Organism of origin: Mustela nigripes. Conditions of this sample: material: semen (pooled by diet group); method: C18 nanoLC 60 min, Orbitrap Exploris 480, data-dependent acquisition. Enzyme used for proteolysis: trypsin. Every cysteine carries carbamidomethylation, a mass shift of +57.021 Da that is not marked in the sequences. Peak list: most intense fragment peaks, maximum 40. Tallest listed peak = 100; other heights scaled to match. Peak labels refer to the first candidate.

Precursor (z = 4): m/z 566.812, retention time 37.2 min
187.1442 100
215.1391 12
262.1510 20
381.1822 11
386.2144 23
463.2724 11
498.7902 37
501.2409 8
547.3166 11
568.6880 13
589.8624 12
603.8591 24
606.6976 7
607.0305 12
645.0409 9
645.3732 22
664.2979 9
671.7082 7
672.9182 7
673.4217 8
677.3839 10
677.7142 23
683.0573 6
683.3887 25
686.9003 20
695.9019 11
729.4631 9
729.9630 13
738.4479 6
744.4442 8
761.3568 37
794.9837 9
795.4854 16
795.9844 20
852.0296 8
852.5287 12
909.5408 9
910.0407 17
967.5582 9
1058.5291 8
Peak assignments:
y4: 386.21
y5 +D: 501.24
y6 +Y: 664.30
y7 +P: 761.36
y7^2: 381.18
y10 +PSL: 1058.53
b8^2: 463.27
b9^2 +A: 498.79
b10^2 +P: 547.32
b11^2 +L: 603.86
b13^2 +PS: 695.90
b13-H2O^2: 686.90
Match: RRPSAFPLAPLPSLPYDGPGR
Assignment confidence: very likely
Modified residues: none
Molecular formula: C104H162N30O27
Share of listed intensity explained: 33%
Backbone bonds with an ion: 9 of 20
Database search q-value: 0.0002